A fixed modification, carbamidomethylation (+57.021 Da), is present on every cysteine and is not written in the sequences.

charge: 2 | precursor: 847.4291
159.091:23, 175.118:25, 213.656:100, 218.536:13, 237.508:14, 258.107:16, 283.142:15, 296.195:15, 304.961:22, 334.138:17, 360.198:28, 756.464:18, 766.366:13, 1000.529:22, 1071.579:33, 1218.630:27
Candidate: AAFGEFADEGLLIGQR, highly likely, 90%
Chemical formula: C76H116N20O24
Mass error: -2.1 ppm
Intensity explained: 42%
Backbone bonds with an ion: 6 of 15
Species: Mycobacterium tuberculosis
Observed mass: 1692.844 Da
Marked peaks: y1 175.118; y3 360.198; y7 756.464; y9 1000.529; y10 1071.579; y11 1218.630; internal-FGE 334.138

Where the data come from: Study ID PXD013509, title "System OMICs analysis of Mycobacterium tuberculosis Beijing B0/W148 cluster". Sample from Mycobacterium tuberculosis. Conditions of this sample: material: cells; medium: Middlebrook 7H9 with OADC; extract: whole-cell lysate, in-gel trypsin digest. enzyme=trypsin. Run on Q Exactive.